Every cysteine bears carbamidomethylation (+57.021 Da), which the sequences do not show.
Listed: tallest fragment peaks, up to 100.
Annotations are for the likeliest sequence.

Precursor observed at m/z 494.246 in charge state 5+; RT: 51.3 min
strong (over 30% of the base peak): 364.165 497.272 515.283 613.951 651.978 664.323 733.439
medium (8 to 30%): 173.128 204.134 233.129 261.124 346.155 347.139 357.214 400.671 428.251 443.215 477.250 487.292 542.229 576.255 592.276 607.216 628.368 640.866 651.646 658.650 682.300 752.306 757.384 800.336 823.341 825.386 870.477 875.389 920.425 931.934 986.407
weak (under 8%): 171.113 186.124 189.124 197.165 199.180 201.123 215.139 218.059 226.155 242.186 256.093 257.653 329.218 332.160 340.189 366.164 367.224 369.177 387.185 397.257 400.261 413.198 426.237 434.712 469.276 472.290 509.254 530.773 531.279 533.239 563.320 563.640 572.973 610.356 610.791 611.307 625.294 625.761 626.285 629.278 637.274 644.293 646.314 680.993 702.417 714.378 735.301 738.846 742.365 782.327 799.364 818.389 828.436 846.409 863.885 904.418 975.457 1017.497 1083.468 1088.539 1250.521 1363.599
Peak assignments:
173.128 int SI-CO
186.124 y2-H2O
201.123 int SI
204.134 y2
218.059 int CG
226.155 int KP
233.129 int PY-CO
242.186 b2
261.124 int PY
329.218 a3
332.160 int PYA
340.189 b3-NH3
346.155 y3-H2O
347.139 y3-NH3
357.214 b3
364.165 y3
387.185 int LDAS
428.251 b4
477.250 y4
487.292 a5
497.272 b5-H2O
515.283 b5
533.239 y13+++
542.229 y9++
576.255 y14+++
592.276 y5
607.216 int PYACD
610.356 b6-H2O
613.951 y15+++
628.368 b6
651.646 y16+++
651.978 y16+++ iso1
664.323 b17+++
752.306 y6
799.364 y13++
823.341 y7
863.885 y14++
920.425 y15++
986.407 y8
1083.468 y9
Leading candidate: KLDASILEDRDKPYACDICGK, probability 0.99
Calculated mass: 2466.1883 Da
Share of listed intensity explained: 61%
Bonds covered: 15 of 20
Source protein: Zinc finger protein ubi-d4 (DPF2, Q92785)
Residues: 196-216
Taxon: Homo sapiens
Stretches of unproven order: K1-L2, D9-K12, G20-K21

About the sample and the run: Sampled organism(s): Homo sapiens. Recorded for this sample: strain: U2OS; treatment: hydroxyurea; time: 2 h; extract: His10-SUMO-2 conjugate purification (denaturing). The digesting enzyme was trypsin. Fragmentation method: HCD.